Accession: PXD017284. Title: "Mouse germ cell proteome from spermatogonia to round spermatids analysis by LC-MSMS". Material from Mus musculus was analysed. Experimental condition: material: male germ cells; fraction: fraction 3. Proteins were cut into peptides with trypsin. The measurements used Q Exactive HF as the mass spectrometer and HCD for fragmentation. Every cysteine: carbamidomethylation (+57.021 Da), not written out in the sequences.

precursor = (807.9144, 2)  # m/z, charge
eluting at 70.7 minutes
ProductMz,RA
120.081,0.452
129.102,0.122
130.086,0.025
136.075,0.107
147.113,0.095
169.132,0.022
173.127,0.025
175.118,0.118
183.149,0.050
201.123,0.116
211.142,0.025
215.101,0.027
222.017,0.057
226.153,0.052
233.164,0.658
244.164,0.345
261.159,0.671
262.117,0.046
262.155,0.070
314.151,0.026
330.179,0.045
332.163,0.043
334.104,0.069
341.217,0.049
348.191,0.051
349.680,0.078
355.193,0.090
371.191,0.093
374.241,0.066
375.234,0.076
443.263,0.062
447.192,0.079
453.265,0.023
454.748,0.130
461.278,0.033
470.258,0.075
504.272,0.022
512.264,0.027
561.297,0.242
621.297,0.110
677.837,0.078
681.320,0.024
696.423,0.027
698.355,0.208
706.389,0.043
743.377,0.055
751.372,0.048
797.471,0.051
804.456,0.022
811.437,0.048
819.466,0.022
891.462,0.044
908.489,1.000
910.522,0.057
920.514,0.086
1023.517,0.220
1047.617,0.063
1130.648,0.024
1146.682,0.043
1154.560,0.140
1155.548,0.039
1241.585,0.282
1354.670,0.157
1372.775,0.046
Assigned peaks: 175.118 y1 +R, 375.234 y3 +IS, 504.272 y4 +E, 561.297 y5 +G, 698.355 y6 +H, 811.437 y7 +I, 908.489 y8 +P, 454.748 y8++, 1023.517 y9 +D, 512.264 y9++, 1154.560 y10 +M, 1241.585 y11 +S, 621.297 y11++, 1354.670 y12 +L, 677.837 y12++, 751.372 y13++ +F, 261.159 b2 +LF, 374.241 b3 +L, 461.278 b4 +S, 891.462 y8-NH3, 443.263 b4-H2O, 233.164 a2, 173.127 int(LS-CO), 183.149 int(PI-CO), 201.123 int(LS), 211.142 int(PI), 314.151 int(LSM-H2O), 330.179 int(FLS-H2O), 332.163 int(LSM), 334.104 int(SMD), 348.191 int(FLS), 120.081 immonium F
Call: LFLSMDPIHGEISR
How sure: 99%
Mods: none | Theoretical neutral mass: 1613.8236 Da | Precursor mass error: -5.8 ppm | Share of listed intensity explained: 72% | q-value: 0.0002 | Stretches of unproven order: I12-S13